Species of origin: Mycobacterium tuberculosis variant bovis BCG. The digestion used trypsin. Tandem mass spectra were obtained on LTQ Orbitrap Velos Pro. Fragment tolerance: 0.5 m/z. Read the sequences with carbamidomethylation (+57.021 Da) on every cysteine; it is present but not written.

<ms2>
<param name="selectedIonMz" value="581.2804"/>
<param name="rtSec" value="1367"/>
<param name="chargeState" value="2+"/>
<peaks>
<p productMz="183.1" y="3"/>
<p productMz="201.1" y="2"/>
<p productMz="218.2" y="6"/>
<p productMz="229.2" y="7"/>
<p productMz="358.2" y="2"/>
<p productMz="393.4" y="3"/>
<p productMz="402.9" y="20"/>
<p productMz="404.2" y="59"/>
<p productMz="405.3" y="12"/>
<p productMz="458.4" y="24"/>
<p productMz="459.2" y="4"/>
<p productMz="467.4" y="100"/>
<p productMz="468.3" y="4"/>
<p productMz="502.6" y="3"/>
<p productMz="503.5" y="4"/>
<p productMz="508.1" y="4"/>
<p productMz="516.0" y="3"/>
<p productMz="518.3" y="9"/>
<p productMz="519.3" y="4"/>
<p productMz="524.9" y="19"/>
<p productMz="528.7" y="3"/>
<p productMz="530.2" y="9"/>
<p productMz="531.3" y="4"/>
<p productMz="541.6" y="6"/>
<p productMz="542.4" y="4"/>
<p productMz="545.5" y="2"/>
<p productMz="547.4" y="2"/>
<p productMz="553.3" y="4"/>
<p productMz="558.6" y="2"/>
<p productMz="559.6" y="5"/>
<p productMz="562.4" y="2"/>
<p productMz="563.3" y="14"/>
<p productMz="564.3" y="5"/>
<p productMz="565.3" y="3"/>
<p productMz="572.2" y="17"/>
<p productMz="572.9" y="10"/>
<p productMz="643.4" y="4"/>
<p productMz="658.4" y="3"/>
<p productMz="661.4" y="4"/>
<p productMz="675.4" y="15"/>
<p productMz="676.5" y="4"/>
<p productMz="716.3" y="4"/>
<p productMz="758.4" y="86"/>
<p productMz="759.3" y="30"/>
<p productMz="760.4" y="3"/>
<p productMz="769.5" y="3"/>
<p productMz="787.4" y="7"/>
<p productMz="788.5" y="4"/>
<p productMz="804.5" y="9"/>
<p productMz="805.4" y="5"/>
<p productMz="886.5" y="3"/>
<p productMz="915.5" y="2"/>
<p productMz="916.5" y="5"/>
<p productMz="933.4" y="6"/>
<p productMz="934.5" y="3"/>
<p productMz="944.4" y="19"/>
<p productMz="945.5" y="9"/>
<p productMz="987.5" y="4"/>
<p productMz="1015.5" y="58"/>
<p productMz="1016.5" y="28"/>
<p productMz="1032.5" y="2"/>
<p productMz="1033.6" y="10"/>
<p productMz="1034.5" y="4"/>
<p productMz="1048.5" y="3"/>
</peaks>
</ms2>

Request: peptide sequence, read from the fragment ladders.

Precursor neutral mass is 1160.546 Da (m/z 581.2804, charge state 2+).

Here is the y series, read from the C-terminus and starting from water plus a proton (19.018):
y2 218.2: +199.2 = a mass that would fit A + K/Q
y3 404.2: +186.0 = W
y5 675.4: +271.2 = a mass that would fit D + R
y6 804.5: +129.1 = E
y7 933.4: +128.9 = E
y8 1048.5: +115.1 = D
The gap from the last y ion to the whole peptide (MH+) is 113.1, which corresponds to L/I

b series read N-terminus first; origin at a proton (1.007):
b2 229.2: +228.2 = a mass that would fit D + L/I, or E + V, or M + P, or N + N
b3 358.2: +129.0 = E
b5 643.4: +285.2 = a mass that would fit E + R, or V + W
b6 758.4: +115.0 = D
b7 944.4: +186.0 = W
b8 1015.5: +71.1 = A
Subtracting water and the last b ion from MH+: 128.0 = K/Q

Across the two ladders, b 643.4 to the complement of y 675.4: 156.2 = R

Match: LDEERDWAK, calculated mass 1160.546 Da. The ladders do not distinguish L from I or K from Q.

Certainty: 99%
Explained peaks: 218.2 y2, 404.2 y3, 675.4 y5, 804.5 y6, 402.9 y6++, 933.4 y7, 467.4 y7++, 1048.5 y8, 524.9 y8++, 229.2 b2, 358.2 b3, 643.4 b5, 758.4 b6, 944.4 b7, 1015.5 b8, 658.4 y5-NH3, 787.4 y6-NH3, 915.5 y7-H2O, 458.4 y7-H2O++, 987.5 a8, 572.2 precursor-H2O++, 405.3 y3 isotope, 676.5 y5 isotope, 759.3 b6 isotope, 788.5 y6-NH3 isotope, 805.4 y6 isotope, 934.5 y7 isotope, 945.5 b7 isotope, 1016.5 b8 isotope